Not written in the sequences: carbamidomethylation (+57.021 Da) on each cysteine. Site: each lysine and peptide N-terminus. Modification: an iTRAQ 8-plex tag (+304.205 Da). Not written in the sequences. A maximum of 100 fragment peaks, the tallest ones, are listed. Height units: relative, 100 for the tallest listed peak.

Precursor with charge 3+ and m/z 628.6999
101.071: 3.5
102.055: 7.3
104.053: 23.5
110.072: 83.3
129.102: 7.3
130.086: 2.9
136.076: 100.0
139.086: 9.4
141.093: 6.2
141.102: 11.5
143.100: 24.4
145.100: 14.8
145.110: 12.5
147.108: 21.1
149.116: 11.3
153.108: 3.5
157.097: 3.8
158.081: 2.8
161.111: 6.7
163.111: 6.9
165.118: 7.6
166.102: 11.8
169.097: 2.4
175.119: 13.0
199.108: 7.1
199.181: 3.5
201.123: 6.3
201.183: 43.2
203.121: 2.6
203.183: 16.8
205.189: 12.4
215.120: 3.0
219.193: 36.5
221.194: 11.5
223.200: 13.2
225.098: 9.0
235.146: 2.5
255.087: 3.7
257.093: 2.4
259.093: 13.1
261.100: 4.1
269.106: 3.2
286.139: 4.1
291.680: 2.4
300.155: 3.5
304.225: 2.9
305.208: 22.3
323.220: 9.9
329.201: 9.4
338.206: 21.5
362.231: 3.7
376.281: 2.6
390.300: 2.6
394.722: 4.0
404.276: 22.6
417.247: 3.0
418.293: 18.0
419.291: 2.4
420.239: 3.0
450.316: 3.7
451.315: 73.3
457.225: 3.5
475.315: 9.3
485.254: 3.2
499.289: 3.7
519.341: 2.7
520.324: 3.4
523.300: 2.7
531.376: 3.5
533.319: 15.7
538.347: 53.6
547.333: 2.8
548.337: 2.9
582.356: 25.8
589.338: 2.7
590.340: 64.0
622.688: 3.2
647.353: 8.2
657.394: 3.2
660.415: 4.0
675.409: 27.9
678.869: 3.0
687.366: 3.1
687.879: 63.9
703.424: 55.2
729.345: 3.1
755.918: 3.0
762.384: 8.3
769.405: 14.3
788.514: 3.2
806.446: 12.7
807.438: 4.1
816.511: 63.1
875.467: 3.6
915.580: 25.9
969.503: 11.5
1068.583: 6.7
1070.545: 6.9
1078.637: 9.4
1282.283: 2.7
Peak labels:
| m/z | ion |
|---|---|
| 136.08 | imm. Y |
| 110.07 | imm. H |
| 451.32 | y1 |
| 590.34 | b3 |
| 816.51 | b5 |
| 703.42 | b4 |
| 538.35 | y2 |
| 675.41 | y3 |
| 915.58 | b6 |
| 104.05 | imm. M |
| 404.28 | b1 |
| 305.21 | intact tag |
| 338.21 | y3 2+ |
| 806.45 | y4 |
| 969.50 | y5 |
| 329.20 | y3-H2O 2+ |
| 1078.64 | b7 |
| 475.32 | b2 |
| 225.10 | internal HS |
| 1068.58 | y6 |
| 394.72 | y4-H2O 2+ |
| 300.16 | internal ADL |
| 485.25 | y5 2+ |
| 622.69 | precursor-H2O 3+ |
| 657.39 | y3-H2O |
| 788.51 | a5 |
| 269.11 | internal MH |
| 376.28 | a1 |
Best hit: VADLLVYMHSK
Conf.: confident, 99%
Lower-ranked matches: -
Molecular formula: C72[13C]14H142N20[15N]2O22S
Calculated monoisotopic mass: 1883.0800 Da
Precursor error: -1.1 ppm
Bonds covered: 10 of 10
From protein: glyceraldehyde-3-phosphate dehydrogenase (phosphorylating) (Q8AY85)
Residues: 193-203
Protein's organism: Ctenopharyngodon idella
Order not shown by the fragments: none

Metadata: Peptides were generated by digestion with trypsin. Acquired on Q Exactive.